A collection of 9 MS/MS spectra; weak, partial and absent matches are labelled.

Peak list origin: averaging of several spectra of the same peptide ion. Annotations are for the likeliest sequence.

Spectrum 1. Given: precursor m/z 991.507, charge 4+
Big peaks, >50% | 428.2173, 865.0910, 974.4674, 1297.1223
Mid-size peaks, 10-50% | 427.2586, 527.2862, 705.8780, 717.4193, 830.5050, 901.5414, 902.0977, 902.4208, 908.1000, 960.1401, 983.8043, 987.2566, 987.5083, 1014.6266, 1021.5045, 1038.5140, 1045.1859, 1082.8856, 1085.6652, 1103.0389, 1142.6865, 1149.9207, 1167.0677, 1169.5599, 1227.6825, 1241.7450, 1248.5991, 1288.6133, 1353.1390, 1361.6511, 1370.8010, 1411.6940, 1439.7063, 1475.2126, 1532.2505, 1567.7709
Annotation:
| m/z | ion |
|---|---|
| 974.4674 | y(16)++ |
| 1038.5140 | y(17)++ |
| 1103.0389 | y(18)++ |
| 1167.0677 | y(19)++ |
| 1248.5991 | y(20)++ |
| 1297.1223 | y(21)++ |
| 865.0910 | y(21)+++ |
| 960.1401 | y(24)+++ |
| 1475.2126 | y(25)++ |
| 983.8043 | y(25)+++ |
| 1021.5045 | y(26)+++ |
| 1045.1859 | y(27)+++ |
| 1082.8856 | y(28)+++ |
| 717.4193 | b(7) |
| 830.5050 | b(8) |
| 901.5414 | b(9) |
| 1014.6266 | b(10) |
| 1085.6652 | b(11) |
| 1142.6865 | b(12) |
| 1241.7450 | b(13) |
| 1370.8010 | b(14) |
| 1288.6133 | y(21)-NH3++ |
| 987.2566 | prec-NH3++++ |
| 987.5083 | prec-NH3++++ M+1 |
Candidate: KTSSLSILAIAGVEPYQEKPGEEYMNEAQLAHFRR (fairly high)

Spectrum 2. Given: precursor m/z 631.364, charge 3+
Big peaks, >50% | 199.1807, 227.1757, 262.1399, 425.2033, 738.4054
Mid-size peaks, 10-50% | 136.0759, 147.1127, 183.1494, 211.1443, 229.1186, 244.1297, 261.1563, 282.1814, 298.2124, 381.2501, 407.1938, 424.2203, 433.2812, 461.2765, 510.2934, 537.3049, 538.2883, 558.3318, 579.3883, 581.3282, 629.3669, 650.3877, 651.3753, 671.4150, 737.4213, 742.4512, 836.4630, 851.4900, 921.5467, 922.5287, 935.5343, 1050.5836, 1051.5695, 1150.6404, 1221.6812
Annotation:
| m/z | ion |
|---|---|
| 147.1127 | y(1) |
| 262.1399 | y(2) |
| 425.2033 | y(3) |
| 538.2883 | y(4) |
| 651.3753 | y(5) |
| 738.4054 | y(6) |
| 851.4900 | y(7) |
| 922.5287 | y(8) |
| 1051.5695 | y(9) |
| 1150.6404 | y(10) |
| 1221.6812 | y(11) |
| 227.1757 | b(2) |
| 298.2124 | b(3) |
| 461.2765 | b(4) |
| 558.3318 | b(5) |
| 671.4150 | b(6) |
| 742.4512 | b(7) |
| 244.1297 | y(2)-H2O |
| 407.1938 | y(3)-H2O |
| 199.1807 | a(2) |
| 433.2812 | a(4) |
| 183.1494 | internal PI-CO |
| 211.1443 | internal PI |
| 229.1186 | internal VE |
| 282.1814 | internal PIA |
| 381.2501 | internal PIAV |
| 510.2934 | internal PIAVE |
| 581.3282 | internal PIAVEA |
| 136.0759 | Y immonium |
Candidate: LIAYPIAVEALSLIYN[Deamidated]K (high)

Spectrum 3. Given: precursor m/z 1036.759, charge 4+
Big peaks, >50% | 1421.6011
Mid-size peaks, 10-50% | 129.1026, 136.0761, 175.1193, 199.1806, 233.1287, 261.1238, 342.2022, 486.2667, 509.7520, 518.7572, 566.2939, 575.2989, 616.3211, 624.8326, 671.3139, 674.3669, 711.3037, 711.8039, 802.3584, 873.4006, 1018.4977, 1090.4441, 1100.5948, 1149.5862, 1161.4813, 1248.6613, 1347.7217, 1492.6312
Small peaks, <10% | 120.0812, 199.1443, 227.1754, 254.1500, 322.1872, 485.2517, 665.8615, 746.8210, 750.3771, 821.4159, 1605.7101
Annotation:
| m/z | ion |
|---|---|
| 175.1193 | y(1) |
| 322.1872 | y(2) |
| 485.2517 | y(3) |
| 671.3139 | y(5) |
| 802.3584 | y(6) |
| 873.4006 | y(7) |
| 1090.4441 | y(9) |
| 1161.4813 | y(10) |
| 1421.6011 | y(12) |
| 711.3037 | y(12)++ |
| 1492.6312 | y(13) |
| 746.8210 | y(13)++ |
| 1605.7101 | y(14) |
| 750.3771 | b(7) |
| 821.4159 | b(8) |
| 518.7572 | b(10)++ |
| 1149.5862 | b(11) |
| 575.2989 | b(11)++ |
| 1248.6613 | b(12) |
| 624.8326 | b(12)++ |
| 1347.7217 | b(13) |
| 674.3669 | b(13)++ |
| 1018.4977 | b(10)-H2O |
| 509.7520 | b(10)-H2O++ |
| 566.2939 | b(11)-H2O++ |
| 616.3211 | b(12)-NH3++ |
| 665.8615 | b(13)-NH3++ |
| 199.1443 | internal VV |
| 233.1287 | internal PY-CO |
| 261.1238 | internal PY |
| 120.0812 | F immonium |
| 136.0761 | Y immonium |
| 711.8039 | y(12)++ M+1 |
Candidate: LEEHGALANTIVVVATASESAALQYLAPYAGC[Carbamidomethyl]AMGEYFR (fairly high)

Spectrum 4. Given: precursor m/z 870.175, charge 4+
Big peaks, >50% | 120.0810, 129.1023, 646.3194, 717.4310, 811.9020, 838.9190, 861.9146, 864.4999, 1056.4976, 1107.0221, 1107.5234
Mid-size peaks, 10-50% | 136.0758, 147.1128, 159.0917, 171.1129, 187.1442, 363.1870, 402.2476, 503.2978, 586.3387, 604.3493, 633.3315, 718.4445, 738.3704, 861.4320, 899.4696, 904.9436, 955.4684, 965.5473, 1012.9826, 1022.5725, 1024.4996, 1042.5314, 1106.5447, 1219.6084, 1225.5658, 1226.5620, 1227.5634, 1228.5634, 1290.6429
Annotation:
| m/z | ion |
|---|---|
| 147.1128 | y(1) |
| 363.1870 | y(3) |
| 646.3194 | y(5) |
| 1219.6084 | y(10) |
| 1290.6429 | y(11) |
| 738.3704 | y(13)++ |
| 811.9020 | y(14)++ |
| 904.9436 | y(15)++ |
| 955.4684 | y(16)++ |
| 1012.9826 | y(17)++ |
| 1056.4976 | y(18)++ |
| 1107.0221 | y(19)++ |
| 1228.5634 | y(21)++ |
| 503.2978 | b(4) |
| 604.3493 | b(5) |
| 717.4310 | b(6) |
| 864.4999 | b(7) |
| 965.5473 | b(8) |
| 1022.5725 | b(9) |
| 633.3315 | b(11)++ |
| 129.1023 | y(1)-H2O |
| 1042.5314 | y(9)-CH4SO |
| 1024.4996 | y(18)-CH4SO++ |
| 586.3387 | b(5)-H2O |
| 120.0810 | F immonium |
| 159.0917 | W immonium |
| 718.4445 | b(6) M+1 |
| 1107.5234 | y(19)++ M+1 |
Candidate: KNFITLFTGNETSDTWFNAAIAM[Oxidation]NKPWSEK (high)

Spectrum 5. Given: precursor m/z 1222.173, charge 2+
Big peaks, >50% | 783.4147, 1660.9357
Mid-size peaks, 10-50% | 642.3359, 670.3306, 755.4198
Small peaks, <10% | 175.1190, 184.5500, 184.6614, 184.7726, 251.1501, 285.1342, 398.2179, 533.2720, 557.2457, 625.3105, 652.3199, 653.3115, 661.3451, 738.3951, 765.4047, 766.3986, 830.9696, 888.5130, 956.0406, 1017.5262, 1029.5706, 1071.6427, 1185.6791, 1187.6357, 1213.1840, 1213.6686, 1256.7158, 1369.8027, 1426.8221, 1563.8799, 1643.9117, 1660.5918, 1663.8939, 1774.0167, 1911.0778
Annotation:
| m/z | ion |
|---|---|
| 175.1190 | y(1) |
| 661.3451 | y(5) |
| 1071.6427 | y(9) |
| 1185.6791 | y(10) |
| 1256.7158 | y(11) |
| 1369.8027 | y(12) |
| 1426.8221 | y(13) |
| 1563.8799 | y(14) |
| 1660.9357 | y(15) |
| 830.9696 | y(15)++ |
| 1774.0167 | y(16) |
| 1911.0778 | y(17) |
| 956.0406 | y(17)++ |
| 1029.5706 | y(18)++ |
| 533.2720 | b(5) |
| 670.3306 | b(6) |
| 783.4147 | b(7) |
| 1017.5262 | b(9) |
| 1187.6357 | b(11) |
| 1643.9117 | y(15)-NH3 |
| 652.3199 | b(6)-H2O |
| 765.4047 | b(7)-H2O |
| 642.3359 | a(6) |
| 755.4198 | a(7) |
| 1213.6686 | prec-NH3++ |
| 251.1501 | internal HI |
| 285.1342 | internal FH |
| 398.2179 | internal FHI |
| 766.3986 | b(7)-H2O M+1 |
Candidate: LGSQFHIPHGLANALLIC[Carbamidomethyl]NVIR (high)

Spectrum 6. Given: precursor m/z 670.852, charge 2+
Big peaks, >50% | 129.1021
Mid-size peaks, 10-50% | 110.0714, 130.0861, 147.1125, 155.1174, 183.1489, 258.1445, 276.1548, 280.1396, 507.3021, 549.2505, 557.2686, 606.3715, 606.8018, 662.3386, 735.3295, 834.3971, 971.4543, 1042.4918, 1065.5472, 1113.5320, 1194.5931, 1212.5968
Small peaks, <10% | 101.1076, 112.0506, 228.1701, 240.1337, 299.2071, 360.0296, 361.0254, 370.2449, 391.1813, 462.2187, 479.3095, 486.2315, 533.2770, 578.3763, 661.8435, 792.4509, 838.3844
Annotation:
| m/z | ion |
|---|---|
| 147.1125 | y(1) |
| 276.1548 | y(2) |
| 391.1813 | y(3) |
| 462.2187 | y(4) |
| 549.2505 | y(5) |
| 735.3295 | y(6) |
| 834.3971 | y(7) |
| 971.4543 | y(8) |
| 486.2315 | y(8)++ |
| 1042.4918 | y(9) |
| 1113.5320 | y(10) |
| 557.2686 | y(10)++ |
| 1212.5968 | y(11) |
| 606.8018 | y(11)++ |
| 228.1701 | b(2) |
| 299.2071 | b(3) |
| 370.2449 | b(4) |
| 507.3021 | b(5) |
| 606.3715 | b(6) |
| 792.4509 | b(7) |
| 1065.5472 | b(10) |
| 533.2770 | b(10)++ |
| 1194.5931 | b(11) |
| 129.1021 | y(1)-H2O |
| 130.0861 | y(1)-NH3 |
| 258.1445 | y(2)-H2O |
| 101.1076 | a(1) |
| 479.3095 | a(5) |
| 578.3763 | a(6) |
| 661.8435 | prec-H2O++ |
| 662.3386 | prec-NH3++ |
| 280.1396 | internal AAH |
| 110.0714 | H immonium |
Candidate: KVAAHVWSADEK (high)

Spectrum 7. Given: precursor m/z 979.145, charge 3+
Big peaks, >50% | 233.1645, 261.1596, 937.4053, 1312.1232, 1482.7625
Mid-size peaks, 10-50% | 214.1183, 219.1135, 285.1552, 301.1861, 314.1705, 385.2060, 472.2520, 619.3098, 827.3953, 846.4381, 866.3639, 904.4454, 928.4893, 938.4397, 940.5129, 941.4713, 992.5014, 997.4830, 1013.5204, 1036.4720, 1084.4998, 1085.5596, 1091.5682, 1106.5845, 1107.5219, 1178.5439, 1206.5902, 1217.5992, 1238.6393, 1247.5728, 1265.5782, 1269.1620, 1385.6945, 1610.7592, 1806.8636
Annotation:
| m/z | ion |
|---|---|
| 1084.4998 | y(10) |
| 1247.5728 | y(11) |
| 1806.8636 | y(16) |
| 1312.1232 | y(23)++ |
Candidate: LAQPDASFLWHLATHYASVMSAEYAR (low)

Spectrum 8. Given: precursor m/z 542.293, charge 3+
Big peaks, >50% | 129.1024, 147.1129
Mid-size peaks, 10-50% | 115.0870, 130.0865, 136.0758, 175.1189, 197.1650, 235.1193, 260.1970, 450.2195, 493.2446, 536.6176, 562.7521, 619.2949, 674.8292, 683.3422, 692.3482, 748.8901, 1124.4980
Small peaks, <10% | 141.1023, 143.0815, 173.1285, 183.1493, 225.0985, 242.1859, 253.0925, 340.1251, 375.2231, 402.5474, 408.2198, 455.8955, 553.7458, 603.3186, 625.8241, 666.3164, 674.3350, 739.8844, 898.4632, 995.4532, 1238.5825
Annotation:
| m/z | ion |
|---|---|
| 147.1129 | y(1) |
| 260.1970 | y(2) |
| 375.2231 | y(3) |
| 692.3482 | y(11)++ |
| 748.8901 | y(12)++ |
| 242.1859 | b(2) |
| 625.8241 | b(10)++ |
| 683.3422 | b(11)++ |
| 739.8844 | b(12)++ |
| 129.1024 | y(1)-H2O |
| 130.0865 | y(1)-NH3 |
| 674.3350 | b(11)-H2O++ |
| 674.8292 | b(11)-NH3++ |
| 536.6176 | prec-NH3+++ |
| 225.0985 | internal SH |
| 253.0925 | internal HD |
| 340.1251 | internal SHD |
Candidate: KIEQLREESHDIK (fairly high)

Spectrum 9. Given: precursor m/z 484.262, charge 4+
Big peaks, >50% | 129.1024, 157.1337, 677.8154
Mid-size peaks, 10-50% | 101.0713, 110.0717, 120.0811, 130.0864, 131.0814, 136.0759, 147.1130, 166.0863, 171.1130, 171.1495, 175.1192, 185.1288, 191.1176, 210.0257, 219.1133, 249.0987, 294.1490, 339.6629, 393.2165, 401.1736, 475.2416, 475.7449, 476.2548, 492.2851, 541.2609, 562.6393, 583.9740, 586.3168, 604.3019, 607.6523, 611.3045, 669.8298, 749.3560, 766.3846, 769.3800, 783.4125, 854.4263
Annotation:
| m/z | ion |
|---|---|
| 147.1130 | y(1) |
| 294.1490 | y(2) |
| 393.2165 | y(3) |
| 492.2851 | y(4) |
| 583.9740 | y(16)+++ |
| 607.6523 | y(17)+++ |
| 185.1288 | b(2) |
| 129.1024 | y(1)-H2O |
| 130.0864 | y(1)-NH3 |
| 157.1337 | a(2) |
| 101.0713 | Q immonium |
Candidate: LASAQKETGEKDALVVM[Oxidation]K (fairly high)

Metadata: The sample material stems from Escherichia coli. Fragmentation by HCD.